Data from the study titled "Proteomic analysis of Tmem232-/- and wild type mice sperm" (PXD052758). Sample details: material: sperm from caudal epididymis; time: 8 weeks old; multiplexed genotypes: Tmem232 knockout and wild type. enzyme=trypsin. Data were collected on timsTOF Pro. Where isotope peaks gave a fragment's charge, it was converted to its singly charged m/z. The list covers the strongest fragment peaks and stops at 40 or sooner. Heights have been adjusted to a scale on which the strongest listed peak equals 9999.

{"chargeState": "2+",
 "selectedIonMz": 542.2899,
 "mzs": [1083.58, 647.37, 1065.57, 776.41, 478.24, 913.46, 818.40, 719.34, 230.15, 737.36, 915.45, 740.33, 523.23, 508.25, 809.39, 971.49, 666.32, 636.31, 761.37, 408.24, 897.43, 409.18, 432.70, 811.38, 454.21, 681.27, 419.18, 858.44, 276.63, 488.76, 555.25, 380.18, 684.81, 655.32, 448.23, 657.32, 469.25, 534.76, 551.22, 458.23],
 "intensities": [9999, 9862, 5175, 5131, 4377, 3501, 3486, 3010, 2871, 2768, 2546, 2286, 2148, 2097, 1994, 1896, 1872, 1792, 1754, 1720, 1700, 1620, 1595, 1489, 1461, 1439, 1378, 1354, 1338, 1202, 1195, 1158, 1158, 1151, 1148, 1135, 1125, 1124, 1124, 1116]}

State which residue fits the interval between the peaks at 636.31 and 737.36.
Here the gap is 101.05, a match for threonine (T) with its residue mass of 101.05.

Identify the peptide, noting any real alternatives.
LGHEAAGTVTK
Probability correct: 99%
Lower-ranked matches: none close

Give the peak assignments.
1083.58 = precursor, 647.37 = y7, 776.41 = y8, 913.46 = y9, 818.40 = b9-H2O, 719.34 = b8-H2O, 230.15 = y2-H2O, 737.36 = b8, 508.25 = b5, 636.31 = b7, 409.18 = internal HEAA, 448.23 = y9-H2O²⁺, 469.25 = b10²⁺

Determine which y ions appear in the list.
y7, y8 and y9.

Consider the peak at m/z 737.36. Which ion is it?
The annotation at m/z 737.36 is b8, which stands for the first 8 residues (LGHEAAGT), charge 1+.